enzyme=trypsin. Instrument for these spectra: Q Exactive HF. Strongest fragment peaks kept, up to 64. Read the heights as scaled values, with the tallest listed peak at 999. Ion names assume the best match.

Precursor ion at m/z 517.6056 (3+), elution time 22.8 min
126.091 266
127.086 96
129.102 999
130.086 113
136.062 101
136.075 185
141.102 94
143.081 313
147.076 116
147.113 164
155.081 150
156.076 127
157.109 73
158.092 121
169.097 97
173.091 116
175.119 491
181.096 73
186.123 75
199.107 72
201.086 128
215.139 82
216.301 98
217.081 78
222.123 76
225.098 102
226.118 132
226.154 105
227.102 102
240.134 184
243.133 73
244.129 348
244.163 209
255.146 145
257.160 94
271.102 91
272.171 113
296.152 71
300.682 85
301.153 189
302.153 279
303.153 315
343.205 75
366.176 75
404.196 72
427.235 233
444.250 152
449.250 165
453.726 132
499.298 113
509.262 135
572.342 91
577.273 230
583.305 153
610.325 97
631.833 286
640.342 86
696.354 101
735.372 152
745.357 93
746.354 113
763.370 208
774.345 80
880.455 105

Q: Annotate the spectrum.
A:
143.081: b2+
157.109: y1-H2O+
158.092: y1-NH3+
175.119: y1+
244.129: a3+
255.146: y2-NH3+
272.171: y2+
300.682: y5++
343.205: y3+
427.235: y4-NH3+
444.250: y4+
449.250: y8++
583.305: y10-NH3++
631.833: y11-NH3++
640.342: y11++
696.354: y12-NH3++
880.455: y8-NH3+

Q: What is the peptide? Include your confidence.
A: AAEPERPAERTAPR [0.99]

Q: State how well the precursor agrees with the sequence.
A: The m/z should be 517.6060 in theory, so the error is -0.7 ppm.

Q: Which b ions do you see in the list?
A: b2.

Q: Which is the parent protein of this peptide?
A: Eukaryotic translation initiation factor 3 subunit A (tif32, A1D4A7, Neosartorya fischeri), residues 915 to 928 (shared; other genes: 2).

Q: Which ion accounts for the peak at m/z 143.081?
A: Peak at m/z 143.081, assigned b2+: the first 2 residues (AA), charge 1+.